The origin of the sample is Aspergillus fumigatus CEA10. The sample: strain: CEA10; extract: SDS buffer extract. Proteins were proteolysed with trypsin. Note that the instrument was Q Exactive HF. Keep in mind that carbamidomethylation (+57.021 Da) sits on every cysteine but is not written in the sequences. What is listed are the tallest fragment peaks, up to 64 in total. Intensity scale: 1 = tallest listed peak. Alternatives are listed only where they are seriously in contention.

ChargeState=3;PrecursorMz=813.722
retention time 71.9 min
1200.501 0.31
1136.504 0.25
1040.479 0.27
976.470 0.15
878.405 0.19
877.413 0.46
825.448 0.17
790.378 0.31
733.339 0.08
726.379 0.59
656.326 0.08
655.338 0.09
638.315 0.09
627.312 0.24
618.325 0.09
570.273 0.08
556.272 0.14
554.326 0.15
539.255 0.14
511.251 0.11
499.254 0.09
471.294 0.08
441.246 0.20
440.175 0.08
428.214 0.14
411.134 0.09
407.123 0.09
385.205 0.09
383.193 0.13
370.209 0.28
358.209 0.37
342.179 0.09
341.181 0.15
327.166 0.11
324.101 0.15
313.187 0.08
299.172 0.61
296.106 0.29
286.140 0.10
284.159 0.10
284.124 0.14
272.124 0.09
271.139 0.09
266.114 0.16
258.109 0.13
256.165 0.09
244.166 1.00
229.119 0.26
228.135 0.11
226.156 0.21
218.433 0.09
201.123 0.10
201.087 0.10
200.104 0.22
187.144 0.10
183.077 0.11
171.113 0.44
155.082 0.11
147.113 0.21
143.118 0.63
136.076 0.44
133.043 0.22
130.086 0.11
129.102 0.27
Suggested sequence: AVQAAEGVVEATICYSGDM[Oxidation]LNPK, 99%
PTMs: oxidation on M19
Formula: C103H167N27O37S2
Monoisotopic mass: 2438.1458 Da
Precursor neutral mass: 2438.144 Da
Peak identities: y1 +K 147.113, y2 +P 244.166, y3 +N 358.209, y4 +L 471.294, y5 +M[Oxidation] 618.325, y7 +GD 790.378, y8 +S 877.413, y9 +Y 1040.479, y10 +C 1200.501, b2 +AV 171.113, b3 +Q 299.172, b4 +A 370.209, b5 +A 441.246, b7 +EG 627.312, b8 +V 726.379, b9 +V 825.448, y1-H2O 129.102, y1-NH3 130.086, y2-H2O 226.156, y3-NH3 341.181, y9-CH4SO 976.470, y10-CH4SO 1136.504, a2 143.118, internal-AE-H2O 183.077, internal-QA 200.104, internal-AE 201.087, internal-VE-CO 201.123, internal-VQ 228.135, internal-VE 229.119, internal-GVV 256.165, internal-AEG 258.109, internal-QAA 271.139, internal-AAE 272.124, internal-EGV 286.140, internal-CY-CO 296.106, internal-CY 324.101, internal-SGDM[Oxidation] 407.123, internal-CYS 411.134, immonium C(cam) 133.043, immonium Y 136.076